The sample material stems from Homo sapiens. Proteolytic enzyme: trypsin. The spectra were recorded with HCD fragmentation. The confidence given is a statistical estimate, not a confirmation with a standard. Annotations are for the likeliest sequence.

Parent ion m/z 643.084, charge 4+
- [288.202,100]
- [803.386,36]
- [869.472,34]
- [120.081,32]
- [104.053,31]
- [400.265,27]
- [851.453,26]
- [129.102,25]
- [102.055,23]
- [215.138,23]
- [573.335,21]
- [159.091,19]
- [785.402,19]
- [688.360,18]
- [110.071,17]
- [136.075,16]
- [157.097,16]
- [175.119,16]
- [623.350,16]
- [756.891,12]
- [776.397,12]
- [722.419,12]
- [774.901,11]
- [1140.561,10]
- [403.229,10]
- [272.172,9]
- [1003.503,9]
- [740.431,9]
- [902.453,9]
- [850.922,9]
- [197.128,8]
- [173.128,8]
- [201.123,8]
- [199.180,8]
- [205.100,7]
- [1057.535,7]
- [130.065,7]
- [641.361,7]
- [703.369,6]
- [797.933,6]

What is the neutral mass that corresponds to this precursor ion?
It is 2568.307 Da, since (m/z − 1.00728) × 4 gives that value.

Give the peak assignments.
- y1 +R, 175.119
- y2 +I, 288.202
- y3 +D, 403.229
- y5 +GL, 573.335
- y6 +D, 688.360
- y7 +D, 803.386
- y8 +V, 902.453
- y9 +T, 1003.503
- y10 +H, 1140.561
- y13++ +PFK, 756.891
- y14++ +G, 785.402
- y15++ +M, 850.922
- y20+++, 776.397
- b5, 641.361
- b6 +V, 740.431
- b7 +E, 869.472
- b9 +MG, 1057.535
- b5-H2O, 623.350
- b6-H2O, 722.419
- b7-H2O, 851.453
- b13-H2O++, 774.901
- a1, 102.055
- a2, 215.138
- int(TV-CO), 173.128
- int(TV), 201.123
- imm. M, 104.053
- imm. H, 110.071
- imm. F, 120.081

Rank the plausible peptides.
ELIREVEMGPFKHTVDDGLDIR
Confidence in the match: 0.99

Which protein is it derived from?
Cullin-associated NEDD8-dissociated protein 1 (CAND1, Q86VP6), residues 1061 to 1082.

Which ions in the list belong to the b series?
b5, b6, b7 and b9.

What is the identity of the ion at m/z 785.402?
At m/z 785.402: y14++, corresponding to the last 14 residues (GPFKHTVDDGLDIR), charge 2+.

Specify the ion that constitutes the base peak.
You are looking at y2 at m/z 288.202, which corresponds to the last 2 residues (IR), charge 1+.